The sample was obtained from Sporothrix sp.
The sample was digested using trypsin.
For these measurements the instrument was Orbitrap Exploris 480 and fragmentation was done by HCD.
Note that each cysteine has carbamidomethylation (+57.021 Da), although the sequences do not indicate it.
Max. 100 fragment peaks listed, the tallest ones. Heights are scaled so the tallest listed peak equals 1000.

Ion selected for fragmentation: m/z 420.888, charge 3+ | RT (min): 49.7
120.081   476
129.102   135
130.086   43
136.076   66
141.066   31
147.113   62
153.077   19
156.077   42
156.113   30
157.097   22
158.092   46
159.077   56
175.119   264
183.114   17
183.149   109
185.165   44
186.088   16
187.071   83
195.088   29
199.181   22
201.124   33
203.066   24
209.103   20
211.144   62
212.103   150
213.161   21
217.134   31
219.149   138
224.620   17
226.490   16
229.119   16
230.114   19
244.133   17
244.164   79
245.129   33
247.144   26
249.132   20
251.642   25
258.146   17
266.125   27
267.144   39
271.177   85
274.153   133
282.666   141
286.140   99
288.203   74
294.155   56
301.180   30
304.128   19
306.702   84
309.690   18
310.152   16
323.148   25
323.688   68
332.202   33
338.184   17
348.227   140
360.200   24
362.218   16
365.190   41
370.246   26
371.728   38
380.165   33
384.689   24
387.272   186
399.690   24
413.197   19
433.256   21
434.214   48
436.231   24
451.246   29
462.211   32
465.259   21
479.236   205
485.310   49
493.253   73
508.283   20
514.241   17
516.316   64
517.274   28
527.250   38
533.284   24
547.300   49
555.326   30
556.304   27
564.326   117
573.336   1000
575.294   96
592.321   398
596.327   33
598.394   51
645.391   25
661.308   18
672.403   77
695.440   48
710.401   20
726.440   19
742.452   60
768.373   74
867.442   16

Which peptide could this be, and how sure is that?
FVFVGDVHGQR (99%)

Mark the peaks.
ion	m/z
immonium F	120.081
y1	175.119
a2	219.149
y7	768.373
y1-NH3	158.092
y5	596.327
b2	247.144
y3	360.200
y7(2+)	384.689
y4(2+)	249.132
y8	867.442